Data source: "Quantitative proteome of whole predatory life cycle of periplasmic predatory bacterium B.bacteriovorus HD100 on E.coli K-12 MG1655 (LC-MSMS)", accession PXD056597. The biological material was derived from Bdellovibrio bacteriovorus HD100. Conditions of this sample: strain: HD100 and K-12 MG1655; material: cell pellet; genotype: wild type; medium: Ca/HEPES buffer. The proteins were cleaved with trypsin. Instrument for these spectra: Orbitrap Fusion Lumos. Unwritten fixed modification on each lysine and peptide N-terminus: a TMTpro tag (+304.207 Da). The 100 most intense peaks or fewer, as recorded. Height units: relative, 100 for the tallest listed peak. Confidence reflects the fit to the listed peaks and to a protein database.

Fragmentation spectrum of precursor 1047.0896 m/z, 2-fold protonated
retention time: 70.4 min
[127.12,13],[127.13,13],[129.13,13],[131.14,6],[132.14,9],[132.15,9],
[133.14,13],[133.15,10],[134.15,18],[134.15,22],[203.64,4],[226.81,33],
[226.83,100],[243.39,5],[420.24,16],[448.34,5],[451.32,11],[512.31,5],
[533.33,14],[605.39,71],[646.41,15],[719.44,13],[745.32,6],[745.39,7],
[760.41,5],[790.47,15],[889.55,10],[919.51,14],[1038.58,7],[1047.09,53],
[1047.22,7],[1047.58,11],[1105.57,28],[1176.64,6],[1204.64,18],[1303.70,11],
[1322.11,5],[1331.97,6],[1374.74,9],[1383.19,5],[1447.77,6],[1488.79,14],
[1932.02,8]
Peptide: DILSADADVVANPGK
Probability correct: 0.99
Chemical formula: C79[13C]14H155N19[15N]4O30 | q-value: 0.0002 | From protein: Aconitate hydratase A (leuC, Q6MJJ3) | Position in protein: 295-309
Matched peaks: tag reporter 127.12 | tag reporter 127.13 | tag reporter 129.13 | tag reporter 131.14 | tag reporter 132.14 | tag reporter 132.15 | tag reporter 133.14 | tag reporter 133.15 | tag reporter 134.15 | tag reporter 134.15 | b1 420.24 | y1 451.32 | b2 533.33 | y3 605.39 | b3 646.41 | y4 719.44 | y5 790.47 | y6 889.55 | b6 919.51 | precursor-NH3++ 1038.58 | precursor++ 1047.09 | precursor++ isotope 1047.58 | b8 1105.57 | a9 1176.64 | b9 1204.64 | b10 1303.70 | b11 1374.74 | y12 1447.77 | b12 1488.79